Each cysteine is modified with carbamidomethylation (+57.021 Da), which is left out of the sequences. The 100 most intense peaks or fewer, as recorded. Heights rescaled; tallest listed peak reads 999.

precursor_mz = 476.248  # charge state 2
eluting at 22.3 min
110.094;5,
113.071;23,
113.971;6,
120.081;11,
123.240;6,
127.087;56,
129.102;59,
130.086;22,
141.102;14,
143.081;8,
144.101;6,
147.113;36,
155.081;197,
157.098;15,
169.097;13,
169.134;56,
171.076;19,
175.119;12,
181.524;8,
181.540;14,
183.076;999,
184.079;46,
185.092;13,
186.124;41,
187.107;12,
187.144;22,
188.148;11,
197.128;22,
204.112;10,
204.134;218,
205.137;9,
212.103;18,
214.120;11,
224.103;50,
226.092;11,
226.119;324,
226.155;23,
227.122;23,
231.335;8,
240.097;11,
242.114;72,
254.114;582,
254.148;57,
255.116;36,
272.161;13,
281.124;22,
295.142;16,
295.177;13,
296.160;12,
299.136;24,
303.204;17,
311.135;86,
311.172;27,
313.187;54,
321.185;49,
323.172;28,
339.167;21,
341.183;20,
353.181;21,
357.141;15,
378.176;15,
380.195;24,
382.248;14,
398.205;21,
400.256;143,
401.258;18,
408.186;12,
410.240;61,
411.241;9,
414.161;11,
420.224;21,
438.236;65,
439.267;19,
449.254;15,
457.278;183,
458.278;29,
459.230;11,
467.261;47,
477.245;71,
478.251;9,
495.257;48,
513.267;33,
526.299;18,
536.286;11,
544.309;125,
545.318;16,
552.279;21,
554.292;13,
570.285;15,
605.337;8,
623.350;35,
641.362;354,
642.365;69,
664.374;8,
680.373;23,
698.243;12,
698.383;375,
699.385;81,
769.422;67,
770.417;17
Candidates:
#1 (fo)-GPAGPSGPVGK | high
PTMs: formylation on the N-terminus | Formula: C41H66N12O14 | Share of listed intensity explained: 84% | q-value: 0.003 | Protein's organism: Mus musculus | Observed mass: 950.481 Da | Order not fixed by the main ion series: G1-P2
Fragment assignments:
ion	m/z
y1-H2O	129.10
y1-NH3	130.09
int(PA-CO)	141.10
y1	147.11
a2	155.08
int(VG)	157.10
int(PA)	169.10
int(PV-CO)	169.13
b2	183.08
b2 M+1	184.08
int(PS)	185.09
y2-H2O	186.12
y2-NH3	187.11
int(PV)	197.13
y2	204.13
y2 M+1	205.14
int(GPS-H2O)	224.10
a3	226.12
a3 M+1	227.12
int(GPS)	242.11
b3	254.11
int(GPV)	254.15
b3 M+1	255.12
int(GPSG)	299.14
y3	303.20
b4	311.14
int(GPVG)	311.17
y7++	321.19
int(PAGP)	323.17
int(PSGP)	339.17
y8-NH3++	341.18
a5	380.20
y4	400.26
y4 M+1	401.26
b5	408.19
int(PSGPV)	438.24
y5	457.28
y5 M+1	458.28
int(PSGPVG)	495.26
y6-H2O	526.30
y6	544.31
y7-H2O	623.35
y7	641.36
y7 M+1	642.37
y8-H2O	680.37
y8	698.38
y8 M+1	699.39
y9	769.42

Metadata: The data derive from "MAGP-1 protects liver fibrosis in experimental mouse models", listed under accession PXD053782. Material from Mus musculus was analysed. Conditions of this sample: material: liver extracellular matrix scaffold; genotype: wild type (Mfap2+/+ littermate); treatment: carbon tetrachloride (CCl4) injection; time: 8 weeks of CCl4; extract: decellularized insoluble matrix, in-solution digest. Protease: trypsin. MS instrument: LTQ Orbitrap Elite | fragmentation: HCD.